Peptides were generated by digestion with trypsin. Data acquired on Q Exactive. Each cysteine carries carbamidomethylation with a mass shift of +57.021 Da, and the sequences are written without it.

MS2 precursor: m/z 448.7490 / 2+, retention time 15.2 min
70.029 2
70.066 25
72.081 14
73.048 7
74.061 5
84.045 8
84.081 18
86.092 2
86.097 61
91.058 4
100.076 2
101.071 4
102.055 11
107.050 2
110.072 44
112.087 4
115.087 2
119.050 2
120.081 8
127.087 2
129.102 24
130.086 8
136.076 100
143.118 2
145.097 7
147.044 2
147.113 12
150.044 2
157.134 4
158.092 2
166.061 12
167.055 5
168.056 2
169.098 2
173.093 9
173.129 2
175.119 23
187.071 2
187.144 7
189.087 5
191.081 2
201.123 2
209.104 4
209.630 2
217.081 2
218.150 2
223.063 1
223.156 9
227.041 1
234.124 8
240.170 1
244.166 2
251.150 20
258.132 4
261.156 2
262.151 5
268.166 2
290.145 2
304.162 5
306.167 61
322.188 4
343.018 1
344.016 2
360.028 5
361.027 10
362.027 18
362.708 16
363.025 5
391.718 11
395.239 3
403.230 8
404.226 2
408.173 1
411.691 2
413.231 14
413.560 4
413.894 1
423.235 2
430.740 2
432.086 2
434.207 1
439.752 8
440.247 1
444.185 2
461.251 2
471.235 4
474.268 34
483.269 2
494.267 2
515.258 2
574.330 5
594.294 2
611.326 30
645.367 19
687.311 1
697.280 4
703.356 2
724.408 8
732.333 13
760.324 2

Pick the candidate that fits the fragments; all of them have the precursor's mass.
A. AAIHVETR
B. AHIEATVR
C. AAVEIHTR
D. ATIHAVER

ATIHAVER, option D.

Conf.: 99%
Peak annotations: 72.081 -> imm V | 74.061 -> imm T | 84.045 -> imm E-H2O | 86.097 -> imm L/I | 102.055 -> imm E | 110.072 -> imm H | 112.087 -> imm R-NH3 | 145.097 -> a2 | 158.092 -> y1-NH3 | 173.093 -> b2 | 175.119 -> y1 | 209.104 -> int HA | 223.156 -> int IH-CO | 251.150 -> int IH | 268.166 -> b3-H2O | 304.162 -> y2 | 306.167 -> y5²⁺ | 322.188 -> int IHA | 362.708 -> y6²⁺ | 395.239 -> a4 | 403.230 -> y3 | 404.226 -> y7-H2O²⁺ | 413.231 -> y7²⁺ | 423.235 -> b4 | 474.268 -> y4 | 494.267 -> b5 | 594.294 -> y5-NH3 | 611.326 -> y5 | 724.408 -> y6